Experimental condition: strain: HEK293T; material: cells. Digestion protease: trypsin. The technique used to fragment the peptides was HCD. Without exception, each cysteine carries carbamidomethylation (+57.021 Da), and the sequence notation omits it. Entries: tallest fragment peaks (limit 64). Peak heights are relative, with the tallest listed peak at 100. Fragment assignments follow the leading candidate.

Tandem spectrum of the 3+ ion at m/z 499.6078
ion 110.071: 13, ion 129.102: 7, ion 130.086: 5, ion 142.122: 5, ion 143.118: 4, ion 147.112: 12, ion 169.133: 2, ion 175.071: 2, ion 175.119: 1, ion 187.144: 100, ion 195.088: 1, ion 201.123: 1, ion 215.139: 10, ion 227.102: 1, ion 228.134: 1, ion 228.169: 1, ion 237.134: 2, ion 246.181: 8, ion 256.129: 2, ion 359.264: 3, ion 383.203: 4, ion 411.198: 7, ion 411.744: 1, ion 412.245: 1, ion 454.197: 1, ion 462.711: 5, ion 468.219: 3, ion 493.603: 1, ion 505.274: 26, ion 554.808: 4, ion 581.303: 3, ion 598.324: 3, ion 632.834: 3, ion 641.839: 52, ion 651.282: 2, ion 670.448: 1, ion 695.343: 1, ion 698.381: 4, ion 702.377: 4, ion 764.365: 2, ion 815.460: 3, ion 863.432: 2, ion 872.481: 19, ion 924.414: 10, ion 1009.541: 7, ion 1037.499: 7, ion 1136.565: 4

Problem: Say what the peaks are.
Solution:
| m/z | ion |
|---|---|
| 147.112 | y1 |
| 246.181 | y2 |
| 359.264 | y3 |
| 702.377 | y6 |
| 815.460 | y7 |
| 872.481 | y8 |
| 1009.541 | y9 |
| 505.274 | y9++ |
| 554.808 | y10++ |
| 598.324 | y11++ |
| 641.839 | y12++ |
| 698.381 | y13++ |
| 215.139 | b2 |
| 129.102 | y1-H2O |
| 130.086 | y1-NH3 |
| 228.169 | y2-H2O |
| 632.834 | y12-H2O++ |
| 187.144 | a2 |
| 493.603 | precursor-H2O+++ |
| 175.071 | internal SS |
| 195.088 | internal HG |
| 201.123 | internal IS |
| 228.134 | internal LN |
| 237.134 | internal VH |
| 411.198 | internal SSVH |
| 110.071 | Imm-H |

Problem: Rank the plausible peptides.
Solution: TISSVHGLNNDIVK (confidence 0.99)

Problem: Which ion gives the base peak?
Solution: That's a2 at m/z 187.144, in other words the first 2 residues (TI), charge 1+, minus CO.

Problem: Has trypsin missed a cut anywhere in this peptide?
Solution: No.

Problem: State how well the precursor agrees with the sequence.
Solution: The error is +1.4 ppm relative to the theoretical m/z of 499.6071.